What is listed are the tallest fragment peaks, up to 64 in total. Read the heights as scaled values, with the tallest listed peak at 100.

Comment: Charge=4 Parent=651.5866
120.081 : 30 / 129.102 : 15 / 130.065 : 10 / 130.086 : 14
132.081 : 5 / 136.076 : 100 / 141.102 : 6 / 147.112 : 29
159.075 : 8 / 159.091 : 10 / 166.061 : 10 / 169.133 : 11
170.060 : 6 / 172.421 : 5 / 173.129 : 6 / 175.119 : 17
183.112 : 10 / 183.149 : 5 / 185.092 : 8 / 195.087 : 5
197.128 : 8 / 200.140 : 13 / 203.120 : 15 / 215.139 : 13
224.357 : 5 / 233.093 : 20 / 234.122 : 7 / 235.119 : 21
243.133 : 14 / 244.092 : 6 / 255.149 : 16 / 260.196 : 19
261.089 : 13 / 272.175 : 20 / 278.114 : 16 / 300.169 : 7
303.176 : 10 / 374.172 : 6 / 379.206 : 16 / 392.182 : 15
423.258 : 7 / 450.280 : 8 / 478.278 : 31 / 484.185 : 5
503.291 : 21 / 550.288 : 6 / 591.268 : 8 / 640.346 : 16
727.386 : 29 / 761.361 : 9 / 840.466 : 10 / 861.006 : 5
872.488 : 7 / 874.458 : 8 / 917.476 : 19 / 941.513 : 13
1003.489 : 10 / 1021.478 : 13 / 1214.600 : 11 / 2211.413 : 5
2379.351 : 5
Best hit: IAHGVPVGGELEMVDGTTLSHSIAGR (fairly confident)
Backbone bonds with an ion: 12 of 25 | Residues the ladder does not order: I1-G4, P6-E10, L11-V14, G16-T17, S22-I23, A24-G25
Labelled peaks:
b(5): 478.278
y(7): 727.386
y(5): 503.291
b(10): 917.476
y(1): 175.119
y(6): 640.346
b(4): 379.206
y(7)+++: 243.133
y(9): 941.513
y(12): 1214.600
y(8): 840.466
y(3): 303.176
a(5): 450.280
y(11)++: 550.288
internal-LEM: 374.172
internal-GGE: 244.092

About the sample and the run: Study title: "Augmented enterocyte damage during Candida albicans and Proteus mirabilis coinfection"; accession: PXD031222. Species in the dataset: Candida albicans and Proteus mirabilis HI4320. Recorded for this sample: strain: HI4320; medium: KBM cell culture medium; treatment: none (unconditioned medium); time: 5 h. Digestion was done with trypsin. Source instrument: Q Exactive HF.